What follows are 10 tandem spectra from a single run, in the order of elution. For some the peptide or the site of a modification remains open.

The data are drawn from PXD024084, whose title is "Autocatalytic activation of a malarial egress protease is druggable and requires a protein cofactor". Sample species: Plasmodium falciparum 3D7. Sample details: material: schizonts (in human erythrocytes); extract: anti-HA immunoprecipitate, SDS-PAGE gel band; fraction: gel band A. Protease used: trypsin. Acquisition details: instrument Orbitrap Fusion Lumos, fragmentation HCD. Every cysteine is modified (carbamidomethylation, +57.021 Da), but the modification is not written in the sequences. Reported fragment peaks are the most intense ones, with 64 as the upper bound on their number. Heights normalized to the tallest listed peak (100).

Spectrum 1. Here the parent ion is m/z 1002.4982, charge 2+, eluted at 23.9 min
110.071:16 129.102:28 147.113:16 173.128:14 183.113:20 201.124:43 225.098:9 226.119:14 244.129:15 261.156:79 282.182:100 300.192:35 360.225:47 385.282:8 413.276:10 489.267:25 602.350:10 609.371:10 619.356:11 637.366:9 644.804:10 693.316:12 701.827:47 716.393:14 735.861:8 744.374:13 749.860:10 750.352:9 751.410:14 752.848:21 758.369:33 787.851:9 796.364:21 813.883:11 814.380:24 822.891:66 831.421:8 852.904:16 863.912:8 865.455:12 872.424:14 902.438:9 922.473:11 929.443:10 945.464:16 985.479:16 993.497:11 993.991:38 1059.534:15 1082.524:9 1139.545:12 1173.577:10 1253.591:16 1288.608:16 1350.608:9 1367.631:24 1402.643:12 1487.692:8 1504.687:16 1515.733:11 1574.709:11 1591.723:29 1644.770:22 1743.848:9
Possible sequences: unknown

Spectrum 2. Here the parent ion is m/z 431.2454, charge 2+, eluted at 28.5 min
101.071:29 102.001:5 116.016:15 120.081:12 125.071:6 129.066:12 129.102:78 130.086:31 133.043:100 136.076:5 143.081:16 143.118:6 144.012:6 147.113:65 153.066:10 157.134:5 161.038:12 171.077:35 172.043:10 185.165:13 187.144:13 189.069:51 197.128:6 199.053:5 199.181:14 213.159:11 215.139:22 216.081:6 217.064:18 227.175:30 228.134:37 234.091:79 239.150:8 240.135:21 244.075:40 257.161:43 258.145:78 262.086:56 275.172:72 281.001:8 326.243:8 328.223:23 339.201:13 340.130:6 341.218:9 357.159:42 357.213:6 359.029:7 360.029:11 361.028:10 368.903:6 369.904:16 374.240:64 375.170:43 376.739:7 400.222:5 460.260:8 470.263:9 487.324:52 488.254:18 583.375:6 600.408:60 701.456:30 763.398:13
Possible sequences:
* CTLLVQK: 99%
PTMs: only the fixed ones | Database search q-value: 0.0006
Peak assignments: 133.04 is a1, 234.09 is a2, 129.10 is y1-H2O, 258.15 is y2-NH3, 275.17 is y2, 147.11 is y1, 374.24 is y3, 600.41 is y5, 262.09 is b2, 487.32 is y4, 375.17 is b3, 257.16 is y2-H2O, 357.16 is b3-H2O, 244.08 is b2-H2O, 228.13 is internal VQ, 130.09 is y1-NH3, 227.18 is internal LL, 701.46 is y6, 101.07 is Q immonium, 328.22 is internal TLL, 215.14 is internal TL, 488.25 is b4, 199.18 is internal LL-CO, 187.14 is internal TL-CO, 185.17 is internal LV-CO, 213.16 is internal LV, 341.22 is internal LVQ, 326.24 is internal LLV, 460.26 is a4, 197.13 is internal TL-H2O, 357.21 is y3-NH3

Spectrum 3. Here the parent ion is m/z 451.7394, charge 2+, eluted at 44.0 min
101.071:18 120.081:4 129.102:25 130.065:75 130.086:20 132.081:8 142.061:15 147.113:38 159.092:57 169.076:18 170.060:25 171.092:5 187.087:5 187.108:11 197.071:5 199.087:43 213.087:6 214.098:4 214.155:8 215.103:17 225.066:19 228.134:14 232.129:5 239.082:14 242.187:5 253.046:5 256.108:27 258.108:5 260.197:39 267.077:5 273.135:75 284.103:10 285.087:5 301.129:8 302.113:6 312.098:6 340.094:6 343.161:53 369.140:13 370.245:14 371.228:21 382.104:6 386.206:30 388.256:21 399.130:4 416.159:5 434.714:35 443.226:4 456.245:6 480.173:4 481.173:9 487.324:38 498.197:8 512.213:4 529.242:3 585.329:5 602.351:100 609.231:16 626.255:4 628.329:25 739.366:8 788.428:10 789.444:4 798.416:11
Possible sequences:
* NWDVQIK: 99%
PTMs: none | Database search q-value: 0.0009
Peak assignments: 602.35 is y5, 273.14 is a2, 159.09 is W immonium, 343.16 is internal DVQ, 260.20 is y2, 147.11 is y1, 487.32 is y4, 386.21 is y6-NH3^2, 129.10 is y1-H2O, 388.26 is y3, 371.23 is y3-NH3, 130.09 is y1-NH3, 101.07 is Q immonium, 215.10 is internal DV, 228.13 is internal VQ, 370.25 is y3-H2O, 187.11 is internal DV-CO, 284.10 is b2-NH3, 788.43 is y6, 498.20 is b4-NH3, 301.13 is b2, 302.11 is internal WD, 456.25 is internal DVQI, 585.33 is y5-NH3, 416.16 is b3, 242.19 is y2-H2O, 399.13 is b3-NH3, 626.26 is b5-NH3, 443.23 is prec-NH3^2, 529.24 is internal WDVQ

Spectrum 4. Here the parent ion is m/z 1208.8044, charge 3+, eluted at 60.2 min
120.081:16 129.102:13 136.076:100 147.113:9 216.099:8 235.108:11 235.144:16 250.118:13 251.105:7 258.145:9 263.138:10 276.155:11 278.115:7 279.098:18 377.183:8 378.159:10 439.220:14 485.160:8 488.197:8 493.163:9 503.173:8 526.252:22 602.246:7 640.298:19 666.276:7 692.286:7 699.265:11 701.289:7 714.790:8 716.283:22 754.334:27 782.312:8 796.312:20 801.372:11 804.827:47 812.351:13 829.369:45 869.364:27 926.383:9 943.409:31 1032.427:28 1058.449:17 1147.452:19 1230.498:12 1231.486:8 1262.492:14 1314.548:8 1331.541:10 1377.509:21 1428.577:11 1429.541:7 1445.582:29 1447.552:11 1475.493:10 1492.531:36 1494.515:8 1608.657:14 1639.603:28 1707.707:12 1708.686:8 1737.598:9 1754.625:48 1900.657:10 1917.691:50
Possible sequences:
* KDDENNINN(+0.98)GDTNYVYDFDDDDYDNNSYEK: 98%
PTMs: deamidation on N9 | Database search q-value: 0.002
Peak assignments: 136.08 is Y immonium, 1917.69 is y15, 1754.63 is y14, 804.83 is b14^2, 829.37 is b7, 1492.53 is y12, 943.41 is b8, 1445.58 is b13, 1032.43 is y8, 1639.60 is y13, 869.36 is y7, 754.33 is y6, 526.25 is y4, 716.28 is b6, 1377.51 is y11, 796.31 is b14-NH3^2, 1147.45 is y9, 640.30 is y5, 279.10 is internal YD, 1058.45 is b9, 235.14 is internal YV-CO, 120.08 is F immonium, 1608.66 is b14, 439.22 is y3, 1262.49 is y10, 250.12 is internal NY-CO, 129.10 is y1-H2O, 812.35 is b7-NH3, 1230.50 is b11, 1707.71 is b15, 276.16 is y2, 801.37 is a7, 1428.58 is b13-NH3, 699.27 is b6-NH3, 263.14 is internal YV, 1900.66 is y15-NH3, 1475.49 is y12-NH3, 1331.54 is b12, 147.11 is y1, 1737.60 is y14-NH3, 926.38 is b8-NH3, 258.15 is y2-H2O, 216.10 is internal TN, 488.20 is b4, 377.18 is internal NYV, 714.79 is b13-NH3^2, 666.28 is b12^2, 251.11 is internal SY, 602.25 is b5, 278.12 is internal NY

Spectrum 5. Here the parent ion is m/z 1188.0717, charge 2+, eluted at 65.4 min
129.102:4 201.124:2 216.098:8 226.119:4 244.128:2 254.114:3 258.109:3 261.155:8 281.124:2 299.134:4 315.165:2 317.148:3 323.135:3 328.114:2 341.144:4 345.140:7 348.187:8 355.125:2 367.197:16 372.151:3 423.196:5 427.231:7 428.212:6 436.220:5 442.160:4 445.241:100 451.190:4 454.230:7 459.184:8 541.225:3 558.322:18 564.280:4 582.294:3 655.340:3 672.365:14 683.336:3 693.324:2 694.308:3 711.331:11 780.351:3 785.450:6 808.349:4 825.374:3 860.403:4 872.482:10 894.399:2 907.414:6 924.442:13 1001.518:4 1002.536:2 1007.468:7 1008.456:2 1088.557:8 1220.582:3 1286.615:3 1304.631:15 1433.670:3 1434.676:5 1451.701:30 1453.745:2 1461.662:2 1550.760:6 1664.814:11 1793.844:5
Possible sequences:
* N(-17.03)GVISQENVFDTSESLNLPSNK: 70%
Peak assignments: 445.24 is y4, 1451.70 is y13, 558.32 is y5, 367.20 is b4, 1304.63 is y12, 672.37 is y6, 924.44 is b9, 711.33 is b7, 1664.81 is y15, 872.48 is y8, 261.16 is y2, 216.10 is internal SQ, 348.19 is y3, 459.18 is internal SQEN, 1088.56 is y10, 427.23 is y4-H2O, 454.23 is b5, 345.14 is internal SQE, 1550.76 is y14, 785.45 is y7, 907.41 is b9-NH3, 428.21 is y4-NH3, 1793.84 is y16, 1434.68 is y13-NH3, 436.22 is b5-H2O, 1001.52 is y9, 564.28 is b6-H2O, 129.10 is y1-H2O, 226.12 is a3, 299.13 is internal PSN, 808.35 is b8-NH3, 694.31 is b7-NH3, 372.15 is internal QEN, 655.34 is y6-NH3, 825.37 is b8, 1286.62 is y12-H2O, 258.11 is internal QE, 683.34 is a7, 254.11 is b3, 281.12 is internal PSN-H2O, 201.12 is internal IS, 693.32 is b7-H2O, 244.13 is y2-NH3, 315.17 is internal SLN

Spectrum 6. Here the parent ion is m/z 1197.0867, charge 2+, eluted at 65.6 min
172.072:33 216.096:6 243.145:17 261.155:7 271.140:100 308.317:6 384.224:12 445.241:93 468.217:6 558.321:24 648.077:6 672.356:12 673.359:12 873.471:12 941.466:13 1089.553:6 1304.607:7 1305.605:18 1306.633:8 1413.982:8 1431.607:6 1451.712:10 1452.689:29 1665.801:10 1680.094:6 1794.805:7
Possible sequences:
* NGVISQENVFDTSESLN(+0.98)LPSNK: 90%
PTMs: deamidation on N17
Peak assignments: 271.14 is b3, 445.24 is y4, 172.07 is b2, 1452.69 is y13, 558.32 is y5, 1305.61 is y12, 243.15 is a3, 941.47 is b9, 873.47 is y8, 673.36 is y6, 384.22 is b4, 1665.80 is y15, 261.16 is y2, 1304.61 is b12, 1089.55 is y10, 216.10 is internal SQ

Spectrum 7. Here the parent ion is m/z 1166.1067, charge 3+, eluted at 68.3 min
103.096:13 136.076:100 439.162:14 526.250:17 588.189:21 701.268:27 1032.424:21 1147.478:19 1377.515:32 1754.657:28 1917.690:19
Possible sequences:
* DDENNINN(+0.98)GDTNYVYDFDDDDYDNNSYEK: 45%
* DDENNINNGDTNYVYDFDDDDYDNNSYEK selected as M+1: 30%
* DDENNINNGDTN(+0.98)YVYDFDDDDYDNNSYEK: 10%
* DDENNIN(+0.98)NGDTNYVYDFDDDDYDNNSYEK: 5%
Either deamidation, or the instrument picked a heavier isotope.
Peak assignments, taking the likeliest candidate: 136.08 is Y immonium, 1377.52 is y11, 701.27 is b6, 588.19 is b5, 1032.42 is y8, 1917.69 is y15, 526.25 is y4

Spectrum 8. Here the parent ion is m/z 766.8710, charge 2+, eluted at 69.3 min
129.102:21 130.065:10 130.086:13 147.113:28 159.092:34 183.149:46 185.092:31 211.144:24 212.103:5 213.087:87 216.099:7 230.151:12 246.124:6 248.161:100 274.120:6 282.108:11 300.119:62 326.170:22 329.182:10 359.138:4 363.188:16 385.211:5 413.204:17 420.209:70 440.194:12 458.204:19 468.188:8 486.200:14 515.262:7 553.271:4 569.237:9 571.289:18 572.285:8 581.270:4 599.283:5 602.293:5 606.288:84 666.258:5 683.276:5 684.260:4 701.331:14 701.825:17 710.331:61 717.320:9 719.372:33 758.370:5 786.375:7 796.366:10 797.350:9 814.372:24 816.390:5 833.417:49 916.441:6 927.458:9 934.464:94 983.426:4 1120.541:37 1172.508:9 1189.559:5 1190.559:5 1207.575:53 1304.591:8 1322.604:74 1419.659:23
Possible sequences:
* LPN(+0.98)SWTNLWGDTK: 99%
PTMs: deamidation on N3 | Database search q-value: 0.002
Peak assignments: 248.16 is y2, 934.46 is y8, 213.09 is internal PN(+0.98), 606.29 is y5, 1322.60 is y11, 420.21 is y4, 300.12 is internal PN(+0.98)S, 710.33 is y12^2, 1207.58 is y10, 833.42 is y7, 183.15 is a2, 1120.54 is y9, 159.09 is W immonium, 719.37 is y6, 185.09 is internal PN(+0.98)-CO, 147.11 is y1, 814.37 is b7, 211.14 is b2, 1419.66 is y12, 326.17 is b3, 129.10 is y1-H2O, 571.29 is a5, 701.83 is y12-NH3^2, 413.20 is b4, 363.19 is y3, 486.20 is internal PN(+0.98)SW, 701.33 is y12-H2O^2, 130.09 is y1-NH3, 230.15 is y2-H2O, 282.11 is internal PN(+0.98)S-H2O, 796.37 is b7-H2O, 329.18 is internal TNL, 797.35 is b7-NH3, 927.46 is b8, 1304.59 is y11-H2O, 515.26 is internal WTNL, 786.38 is a7, 216.10 is internal TN, 274.12 is internal SW, 246.12 is internal SW-CO, 599.28 is b5, 385.21 is a4, 1190.56 is y10-NH3, 816.39 is y7-NH3, 1189.56 is y10-H2O, 359.14 is internal WGD, 581.27 is b5-H2O

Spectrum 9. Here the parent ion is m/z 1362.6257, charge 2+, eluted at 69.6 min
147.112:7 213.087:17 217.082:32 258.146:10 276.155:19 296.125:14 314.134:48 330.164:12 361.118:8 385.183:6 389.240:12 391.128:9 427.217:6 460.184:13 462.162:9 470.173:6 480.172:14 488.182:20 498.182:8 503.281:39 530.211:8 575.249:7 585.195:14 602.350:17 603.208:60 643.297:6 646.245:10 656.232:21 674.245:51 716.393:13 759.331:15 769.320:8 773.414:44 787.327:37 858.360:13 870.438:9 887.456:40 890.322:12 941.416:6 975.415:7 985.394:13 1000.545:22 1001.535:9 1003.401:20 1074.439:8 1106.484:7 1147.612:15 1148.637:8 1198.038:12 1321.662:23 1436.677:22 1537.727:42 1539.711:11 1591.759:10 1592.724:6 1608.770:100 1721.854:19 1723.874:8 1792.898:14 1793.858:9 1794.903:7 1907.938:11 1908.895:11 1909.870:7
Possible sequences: no reliable match

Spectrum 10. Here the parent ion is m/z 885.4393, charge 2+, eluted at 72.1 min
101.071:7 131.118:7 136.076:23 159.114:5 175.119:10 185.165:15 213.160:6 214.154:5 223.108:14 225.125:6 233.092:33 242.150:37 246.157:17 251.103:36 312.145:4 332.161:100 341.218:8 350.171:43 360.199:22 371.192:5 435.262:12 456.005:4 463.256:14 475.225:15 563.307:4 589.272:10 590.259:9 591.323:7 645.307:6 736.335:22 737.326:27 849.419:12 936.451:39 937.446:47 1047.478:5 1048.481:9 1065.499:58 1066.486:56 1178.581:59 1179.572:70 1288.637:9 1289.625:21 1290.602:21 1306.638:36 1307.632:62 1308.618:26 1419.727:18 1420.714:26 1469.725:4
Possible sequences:
* YSVIQLESLFNDNAR selected as M+1: 50%
* YSVIQ(+0.98)LESLFNDNAR: 35%
Either deamidation, or the instrument picked a heavier isotope.
Peak assignments, taking the likeliest candidate: 332.16 is b3-H2O, 1307.63 is y11+i, 1178.58 is y10, 1065.50 is y9, 350.17 is b3, 936.45 is y8, 242.15 is internal IQ, 251.10 is b2, 1306.64 is y11, 233.09 is b2-H2O, 136.08 is Y immonium, 736.34 is y6, 360.20 is y3, 1289.63 is y11-NH3, 1419.73 is y12, 246.16 is y2, 185.17 is internal VI-CO, 475.23 is y4, 463.26 is b4, 223.11 is a2, 849.42 is y7, 435.26 is a4, 175.12 is y1, 589.27 is y5, 1048.48 is y9-NH3, 1288.64 is y11-H2O, 341.22 is internal VIQ, 101.07 is Q immonium, 645.31 is y11-NH3^2, 213.16 is internal VI, 371.19 is internal QLE, 1047.48 is y9-H2O, 214.15 is internal IQ-CO